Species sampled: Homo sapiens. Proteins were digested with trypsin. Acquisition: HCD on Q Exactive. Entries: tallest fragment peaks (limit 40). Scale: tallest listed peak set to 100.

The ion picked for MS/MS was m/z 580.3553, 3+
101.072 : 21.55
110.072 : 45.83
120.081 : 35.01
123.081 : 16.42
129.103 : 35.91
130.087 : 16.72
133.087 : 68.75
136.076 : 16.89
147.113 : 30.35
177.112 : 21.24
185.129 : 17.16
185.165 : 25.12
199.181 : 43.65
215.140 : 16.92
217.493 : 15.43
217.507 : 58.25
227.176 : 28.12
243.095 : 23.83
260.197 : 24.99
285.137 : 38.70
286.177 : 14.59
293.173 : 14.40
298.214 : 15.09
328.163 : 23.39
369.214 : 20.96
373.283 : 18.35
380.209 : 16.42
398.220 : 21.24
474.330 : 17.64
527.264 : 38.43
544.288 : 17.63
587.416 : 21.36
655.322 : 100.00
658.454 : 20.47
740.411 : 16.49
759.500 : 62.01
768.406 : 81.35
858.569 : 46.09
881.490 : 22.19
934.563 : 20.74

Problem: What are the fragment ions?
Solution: 147.113 (y1) | 260.197 (y2) | 373.283 (y3) | 474.330 (y4) | 587.416 (y5) | 658.454 (y6) | 759.500 (y7) | 858.569 (y8) | 285.137 (b2) | 398.220 (b3) | 527.264 (b4) | 655.322 (b5) | 328.163 (b5++) | 768.406 (b6) | 881.490 (b7) | 129.103 (y1-H2O) | 130.087 (y1-NH3) | 380.209 (b3-H2O) | 740.411 (a6) | 185.129 (internal AL) | 199.181 (internal IL-CO) | 215.140 (internal LT) | 227.176 (internal IL) | 286.177 (internal TAL) | 101.072 (Imm-Q) | 110.072 (Imm-H) | 120.081 (Imm-F)

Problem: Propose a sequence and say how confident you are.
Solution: HFLEQILVTALTLLK
Confidence in the match: 99%
Not ruled out: none

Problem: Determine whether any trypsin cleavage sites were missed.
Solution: No, none.

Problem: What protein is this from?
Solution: Zinc finger FYVE domain-containing protein 26 (ZFYVE26, Q68DK2), residues 333 to 347.